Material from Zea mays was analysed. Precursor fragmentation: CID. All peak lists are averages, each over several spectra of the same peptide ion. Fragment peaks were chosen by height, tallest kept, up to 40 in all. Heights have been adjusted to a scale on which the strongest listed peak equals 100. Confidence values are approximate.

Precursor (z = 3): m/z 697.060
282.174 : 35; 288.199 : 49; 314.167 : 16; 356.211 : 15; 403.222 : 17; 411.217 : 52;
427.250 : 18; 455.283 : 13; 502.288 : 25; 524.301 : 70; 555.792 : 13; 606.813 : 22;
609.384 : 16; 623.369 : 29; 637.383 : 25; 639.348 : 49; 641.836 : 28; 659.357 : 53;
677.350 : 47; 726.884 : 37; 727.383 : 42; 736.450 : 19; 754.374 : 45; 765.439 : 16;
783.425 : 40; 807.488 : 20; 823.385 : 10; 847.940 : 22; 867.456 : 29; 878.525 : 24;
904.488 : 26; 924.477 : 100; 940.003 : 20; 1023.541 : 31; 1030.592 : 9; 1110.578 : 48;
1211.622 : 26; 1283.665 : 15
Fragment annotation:
288.20 → y2+
403.22 → y3+
502.29 → y4+
639.35 → y5+
754.37 → y6+
867.46 → y7+
924.48 → y8+
1023.54 → y9+
1110.58 → y10+
555.79 → y10++
1211.62 → y11+
641.84 → y12++
677.35 → y13++
726.88 → y14++
783.43 → y15++
847.94 → y16++
904.49 → y17++
940.00 → y18++
659.36 → y19+++
282.17 → b3+
524.30 → b5+
637.38 → b6+
736.45 → b7+
807.49 → b8+
878.53 → b9+
609.38 → a6+
314.17 → internal ALE
356.21 → internal LEL
411.22 → internal PALE
427.25 → internal ALEL
455.28 → internal LELV
623.37 → internal PALELV
727.38 → y14++ 13C
Proposed peptide: LPALELVAATSVGLDHVDLR
Probability correct: 99%
Lower-ranked matches: none
Mods: none
Molecular formula: C93H157N25O29
Monoisotopic mass: 2088.1579 Da
Explained intensity: 94%
Residues whose order the peaks leave open: L19-R20